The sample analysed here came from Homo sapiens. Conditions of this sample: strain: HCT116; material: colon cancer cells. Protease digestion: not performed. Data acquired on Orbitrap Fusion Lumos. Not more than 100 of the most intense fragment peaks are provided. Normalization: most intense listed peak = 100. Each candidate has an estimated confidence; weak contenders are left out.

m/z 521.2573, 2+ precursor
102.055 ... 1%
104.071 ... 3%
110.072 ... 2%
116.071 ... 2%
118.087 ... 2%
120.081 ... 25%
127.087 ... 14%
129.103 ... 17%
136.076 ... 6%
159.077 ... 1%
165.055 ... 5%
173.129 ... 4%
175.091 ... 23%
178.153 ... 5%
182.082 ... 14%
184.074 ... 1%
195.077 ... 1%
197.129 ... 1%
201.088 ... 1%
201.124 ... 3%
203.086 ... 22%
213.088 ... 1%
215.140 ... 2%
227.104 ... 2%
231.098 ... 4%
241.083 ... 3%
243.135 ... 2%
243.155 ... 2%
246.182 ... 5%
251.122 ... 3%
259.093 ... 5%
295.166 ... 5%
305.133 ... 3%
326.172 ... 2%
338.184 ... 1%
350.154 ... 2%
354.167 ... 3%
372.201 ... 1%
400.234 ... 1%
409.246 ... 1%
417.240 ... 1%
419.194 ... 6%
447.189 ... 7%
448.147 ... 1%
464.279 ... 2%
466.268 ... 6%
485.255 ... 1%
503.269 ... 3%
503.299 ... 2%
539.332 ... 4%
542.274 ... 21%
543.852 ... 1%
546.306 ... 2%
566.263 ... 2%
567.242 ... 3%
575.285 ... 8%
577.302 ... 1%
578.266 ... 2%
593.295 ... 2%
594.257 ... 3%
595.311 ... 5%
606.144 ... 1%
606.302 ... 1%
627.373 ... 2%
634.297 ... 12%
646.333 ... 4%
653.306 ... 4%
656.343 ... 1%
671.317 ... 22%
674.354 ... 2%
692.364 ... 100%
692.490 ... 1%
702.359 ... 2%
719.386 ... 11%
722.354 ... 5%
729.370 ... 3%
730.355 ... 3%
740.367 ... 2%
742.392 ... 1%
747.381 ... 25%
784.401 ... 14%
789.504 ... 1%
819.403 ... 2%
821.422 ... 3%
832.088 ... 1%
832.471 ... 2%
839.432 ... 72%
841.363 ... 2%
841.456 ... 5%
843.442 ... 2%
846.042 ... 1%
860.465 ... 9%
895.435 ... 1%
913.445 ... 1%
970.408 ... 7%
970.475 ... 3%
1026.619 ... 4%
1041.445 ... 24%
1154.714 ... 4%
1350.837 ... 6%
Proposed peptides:
- AMFPEGYKV [secure, 99%]
Chemical formula: C49H72N10O13S | Theoretical neutral mass: 1040.5001 Da | Precursor mass error: -0.1 ppm | Intensity explained: 45% | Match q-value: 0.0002 | Protein: Splicing factor 3B subunit 1 (SF3B1, O75533) | Location: 406-414 | Taxon: Homo sapiens | Measured neutral mass: 1040.500 Da | Residues the ladder does not order: none
Assigned peaks: 102.06 [E immonium], 118.09 [y1], 120.08 [F immonium], 136.08 [Y immonium], 175.09 [a2], 203.09 [b2], 227.10 [int PE], 246.18 [y2], 350.15 [b3], 409.25 [y3], 447.19 [int PEGY], 466.27 [y4], 575.29 [int PEGYK], 577.30 [y5-H2O], 595.31 [y5], 674.35 [y6-H2O], 692.36 [y6], 821.42 [y7-H2O], 839.43 [y7], 970.48 [y8]